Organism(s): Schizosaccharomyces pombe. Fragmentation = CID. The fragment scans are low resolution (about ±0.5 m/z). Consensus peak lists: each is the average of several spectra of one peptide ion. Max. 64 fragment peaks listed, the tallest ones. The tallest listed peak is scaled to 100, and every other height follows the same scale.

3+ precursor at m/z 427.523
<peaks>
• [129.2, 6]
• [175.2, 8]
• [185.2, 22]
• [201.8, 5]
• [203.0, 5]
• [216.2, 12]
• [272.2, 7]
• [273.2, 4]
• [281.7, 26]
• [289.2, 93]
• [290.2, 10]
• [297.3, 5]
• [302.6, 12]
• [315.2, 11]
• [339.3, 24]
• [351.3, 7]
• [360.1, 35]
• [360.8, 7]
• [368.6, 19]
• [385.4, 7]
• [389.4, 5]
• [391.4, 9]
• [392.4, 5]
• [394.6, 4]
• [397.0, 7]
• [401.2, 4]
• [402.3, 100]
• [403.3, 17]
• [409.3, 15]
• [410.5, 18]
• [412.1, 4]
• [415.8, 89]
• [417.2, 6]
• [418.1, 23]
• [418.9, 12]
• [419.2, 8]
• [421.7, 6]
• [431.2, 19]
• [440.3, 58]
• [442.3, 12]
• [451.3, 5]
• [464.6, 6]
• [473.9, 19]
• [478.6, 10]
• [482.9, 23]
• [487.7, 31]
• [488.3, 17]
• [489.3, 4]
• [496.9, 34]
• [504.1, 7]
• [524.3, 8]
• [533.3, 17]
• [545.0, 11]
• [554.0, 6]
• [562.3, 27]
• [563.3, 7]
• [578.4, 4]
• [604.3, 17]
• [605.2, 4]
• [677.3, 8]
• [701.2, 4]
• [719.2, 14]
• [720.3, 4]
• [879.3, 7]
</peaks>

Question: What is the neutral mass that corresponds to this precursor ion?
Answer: 1279.547 Da, obtained as 3 × (m/z − 1.00728).

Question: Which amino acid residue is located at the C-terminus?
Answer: Arginine, written R.

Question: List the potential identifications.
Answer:
1. SKGESDDC(+57.02)INR [secure, 99%]

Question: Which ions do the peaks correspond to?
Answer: 175.2 (y1), 216.2 (b2), 272.2 (y2-NH3), 281.7 (y4++), 289.2 (y2), 302.6 (b6++), 339.3 (y5++), 360.1 (b7++), 402.3 (y3), 403.3 (y3 isotope), 431.2 (b8-H2O++ or y7-H2O++), 440.3 (b8++ or y7++), 487.7 (b9-H2O++), 496.9 (b9++), 524.3 (y9-H2O++), 533.3 (y9++), 545.0 (b10-H2O++), 554.0 (b10++), 562.3 (y4), 563.3 (y4 isotope), 604.3 (b6), 605.2 (b6 isotope), 677.3 (y5), 719.2 (b7), 720.3 (b7 isotope)